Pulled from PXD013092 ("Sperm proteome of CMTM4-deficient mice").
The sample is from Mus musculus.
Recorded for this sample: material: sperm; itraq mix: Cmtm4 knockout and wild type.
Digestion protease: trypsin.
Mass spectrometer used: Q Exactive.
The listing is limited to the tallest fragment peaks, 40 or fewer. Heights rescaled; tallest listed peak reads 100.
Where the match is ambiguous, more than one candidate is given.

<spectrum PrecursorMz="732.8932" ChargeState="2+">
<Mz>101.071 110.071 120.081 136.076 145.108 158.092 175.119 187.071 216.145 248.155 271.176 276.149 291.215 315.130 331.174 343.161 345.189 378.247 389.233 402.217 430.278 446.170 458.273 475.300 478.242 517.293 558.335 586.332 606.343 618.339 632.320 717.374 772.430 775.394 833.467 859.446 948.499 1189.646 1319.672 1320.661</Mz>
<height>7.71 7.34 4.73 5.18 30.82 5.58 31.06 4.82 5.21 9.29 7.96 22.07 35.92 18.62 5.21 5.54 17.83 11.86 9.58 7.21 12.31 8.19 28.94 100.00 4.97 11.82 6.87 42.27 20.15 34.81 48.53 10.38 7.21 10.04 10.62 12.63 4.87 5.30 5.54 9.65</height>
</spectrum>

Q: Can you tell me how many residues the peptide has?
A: 10 amino acid residues.

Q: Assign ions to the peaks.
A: y1+ (291.215); y2+ (378.247); y3+ (475.300); y4+ (606.343); y6+ (833.467); y7+ (948.499); y9+ (1189.646); b1+ (276.149); b2+ (389.233); b3+ (517.293); b4+ (632.320); b6+ (859.446); y3-NH3+ (458.273); y5-NH3+ (717.374); a1+ (248.155); internal-QDV (343.161); Imm-Q (101.071); cleaved tag (145.108)

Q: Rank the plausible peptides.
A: (+144.10)-MLQDVQMPSK(+144.10)
How sure: firm
Next best: -

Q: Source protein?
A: Dipeptidyl peptidase 4 (Dpp4, P28843), residues 497 to 506.